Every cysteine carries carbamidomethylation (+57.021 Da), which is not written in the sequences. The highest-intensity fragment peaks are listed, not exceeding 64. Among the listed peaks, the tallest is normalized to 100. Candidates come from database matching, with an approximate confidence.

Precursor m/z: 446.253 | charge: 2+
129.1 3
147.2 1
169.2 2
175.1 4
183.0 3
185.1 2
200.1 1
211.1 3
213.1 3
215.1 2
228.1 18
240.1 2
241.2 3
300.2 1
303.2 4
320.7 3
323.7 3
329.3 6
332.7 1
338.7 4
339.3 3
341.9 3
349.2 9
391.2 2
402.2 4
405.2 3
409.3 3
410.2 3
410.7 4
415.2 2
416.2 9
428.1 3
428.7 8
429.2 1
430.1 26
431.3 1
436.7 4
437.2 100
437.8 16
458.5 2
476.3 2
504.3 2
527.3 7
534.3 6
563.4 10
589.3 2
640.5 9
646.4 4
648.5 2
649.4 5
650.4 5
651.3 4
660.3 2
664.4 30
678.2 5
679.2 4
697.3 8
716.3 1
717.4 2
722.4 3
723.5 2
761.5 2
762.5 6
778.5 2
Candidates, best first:
- LNTFLQR: 99%
Modified residues: none
Monoisotopic mass: 890.4974 Da
Cleavages seen: 5 of 6
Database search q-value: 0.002
Protein match: Glycylpeptide N-tetradecanoyltransferase (AB1Y20_011640, A0AB34IHR2)
Order not shown by the fragments: L1-N2
Assigned peaks: 437.2 precursor-H2O++, 664.4 y5+, 228.1 b2+, 563.4 y4+, 416.2 y3+, 329.3 b3+, 175.1 y1+, 303.2 y2+, 646.4 y5-H2O+, 211.1 b2-NH3+, 717.4 b6+

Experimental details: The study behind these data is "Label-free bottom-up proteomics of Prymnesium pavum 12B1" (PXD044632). The sample comes from Prymnesium parvum. Experimental condition: strain: 12B1; material: lyophilized cell pellet; extract: tryptic peptides (urea/SDS lysate). The protease here was trypsin. Acquisition details: instrument Orbitrap Fusion, fragmentation CID. Low-resolution MS/MS; allow 0.5 m/z on fragment masses.